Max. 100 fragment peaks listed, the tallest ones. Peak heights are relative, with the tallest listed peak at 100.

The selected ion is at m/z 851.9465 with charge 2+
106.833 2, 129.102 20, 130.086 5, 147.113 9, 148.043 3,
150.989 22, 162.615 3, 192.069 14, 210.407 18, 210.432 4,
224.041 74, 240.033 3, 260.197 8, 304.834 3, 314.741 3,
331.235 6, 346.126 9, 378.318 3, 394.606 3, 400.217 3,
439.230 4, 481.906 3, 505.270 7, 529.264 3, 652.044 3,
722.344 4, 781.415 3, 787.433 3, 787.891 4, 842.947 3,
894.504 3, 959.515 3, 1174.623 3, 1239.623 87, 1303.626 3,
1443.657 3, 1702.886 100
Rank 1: KAAEESKEQIEEALK
ID confidence: 90%
Next best: none
Monoisotopic mass: 1701.8785 Da | Precursor mass error: -0.0 ppm | Bonds covered: 7 of 14 | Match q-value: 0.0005 | Protein: Cell division protein FtsZ (ftsZ, P17865) | Residues: 80-94 | Neutral mass: 1701.878 Da | Residues the ladder does not order: A2-E4, S6-K7, E8-E12
Fragment ions: y1 +K at 147.113, y2 +L at 260.197, y3 +A at 331.235, y8 at 959.515, y10 +SK at 1174.623, y14^2 at 787.891, b4 at 400.217, b5 +E at 529.264, b13^2 at 722.344, y1-H2O at 129.102, y1-NH3 at 130.086, precursor-H2O^2 at 842.947, precursor at 1702.886

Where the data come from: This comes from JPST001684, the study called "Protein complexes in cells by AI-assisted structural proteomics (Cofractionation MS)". The sample comes from Bacillus subtilis subsp. subtilis str. 168. Recorded for this sample: strain: 168. Proteins were cut into peptides with trypsin. Instrument used: Q Exactive.